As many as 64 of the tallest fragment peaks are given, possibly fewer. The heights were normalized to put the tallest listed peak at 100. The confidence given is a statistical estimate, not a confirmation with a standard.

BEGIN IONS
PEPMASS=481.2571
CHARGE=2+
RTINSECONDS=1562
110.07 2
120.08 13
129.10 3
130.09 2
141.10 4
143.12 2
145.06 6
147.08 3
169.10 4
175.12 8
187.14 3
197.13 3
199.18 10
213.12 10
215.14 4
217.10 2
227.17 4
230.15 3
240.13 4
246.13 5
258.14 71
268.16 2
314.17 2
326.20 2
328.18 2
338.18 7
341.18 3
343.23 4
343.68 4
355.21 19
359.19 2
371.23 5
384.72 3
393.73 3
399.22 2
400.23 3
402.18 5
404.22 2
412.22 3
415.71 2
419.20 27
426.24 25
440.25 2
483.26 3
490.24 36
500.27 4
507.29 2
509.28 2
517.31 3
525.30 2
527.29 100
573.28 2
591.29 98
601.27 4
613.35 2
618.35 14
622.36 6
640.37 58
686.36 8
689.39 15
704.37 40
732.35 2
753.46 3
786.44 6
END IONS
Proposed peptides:
  SGLLTAPM[Oxidation]R (almost certain, 99%)
Modifications: oxidation on M8; Calculated mass: 960.5063 Da; Matched intensity: 80%; Bond coverage: 6 of 8; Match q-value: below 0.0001; Protein's organism: Flavobacterium johnsoniae; Residues the ladder does not order: S1-G2, P7-M8
What each peak is: internal-AP-CO (141.10), b2 (145.06), internal-AP (169.10), y1 (175.12), internal-LT-CO (187.14), internal-LT-H2O (197.13), internal-LL-CO (199.18), internal-LT (215.14), internal-LL (227.17), a3 (230.15), b3-H2O (240.13), b3 (258.14), a4 (343.23), y6-H2O++ (343.68), y3-CH4SO (355.21), b4 (371.23), y7-H2O++ (400.23), y3-NH3 (402.18), y3 (419.20), y4-CH4SO (426.24), y4 (490.24), b6-H2O (525.30), y5-CH4SO (527.29), y5-H2O (573.28), y5 (591.29), y6-CH4SO (640.37), y6-H2O (686.36), y6 (704.37), y7-CH4SO (753.46)

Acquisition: The sample was prepared from Flavobacterium johnsoniae UW101. Sample details: strain: UW101; material: soluble fraction; extract: SDS-PAGE gel bands, trypsin digest. Protease: trypsin. The instrument used was Orbitrap Fusion Lumos.